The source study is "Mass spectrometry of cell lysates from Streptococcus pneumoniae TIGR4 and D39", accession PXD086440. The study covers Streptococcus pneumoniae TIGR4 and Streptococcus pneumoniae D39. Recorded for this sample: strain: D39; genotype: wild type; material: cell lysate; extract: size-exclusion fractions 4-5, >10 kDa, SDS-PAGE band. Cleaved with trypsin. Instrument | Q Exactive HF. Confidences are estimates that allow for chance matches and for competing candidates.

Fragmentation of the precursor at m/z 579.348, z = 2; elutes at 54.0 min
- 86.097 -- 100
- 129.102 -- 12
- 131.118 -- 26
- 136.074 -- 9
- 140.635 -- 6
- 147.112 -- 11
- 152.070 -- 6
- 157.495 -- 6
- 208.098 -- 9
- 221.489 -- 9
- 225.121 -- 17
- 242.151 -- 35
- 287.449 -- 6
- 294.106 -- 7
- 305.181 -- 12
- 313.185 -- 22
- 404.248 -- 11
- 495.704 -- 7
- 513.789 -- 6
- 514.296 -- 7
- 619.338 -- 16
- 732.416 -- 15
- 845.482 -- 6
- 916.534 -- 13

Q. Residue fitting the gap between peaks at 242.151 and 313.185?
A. With a residue mass of 71.037, alanine (A) matches the gap of 71.034.

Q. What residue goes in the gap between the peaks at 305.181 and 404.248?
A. Peak-to-peak difference 99.067; matches valine (V), residue mass 99.068.

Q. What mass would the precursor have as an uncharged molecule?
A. M = (m/z − 1.00728) × 2 = 1156.681 Da.

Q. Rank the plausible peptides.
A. IQAIINTVGTK
Estimated confidence: 0.99
Next best: nothing close

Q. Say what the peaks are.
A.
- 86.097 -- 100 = Imm-L/I
- 129.102 -- 12 = y1-H2O+
- 131.118 -- 26 = ?
- 136.074 -- 9 = ?
- 140.635 -- 6 = ?
- 147.112 -- 11 = y1+
- 152.070 -- 6 = ?
- 157.495 -- 6 = ?
- 208.098 -- 9 = ?
- 221.489 -- 9 = ?
- 225.121 -- 17 = b2-NH3+
- 242.151 -- 35 = b2+
- 287.449 -- 6 = ?
- 294.106 -- 7 = ?
- 305.181 -- 12 = y3+
- 313.185 -- 22 = b3+
- 404.248 -- 11 = y4+
- 495.704 -- 7 = ?
- 513.789 -- 6 = y10-H2O++
- 514.296 -- 7 = y10-NH3++
- 619.338 -- 16 = y6+
- 732.416 -- 15 = y7+
- 845.482 -- 6 = ?
- 916.534 -- 13 = y9+

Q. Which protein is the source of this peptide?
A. Carbamoyl phosphate synthase large chain (carB, Q04K48, Streptococcus pneumoniae), residues 1003 to 1013.

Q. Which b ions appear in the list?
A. b2 and b3.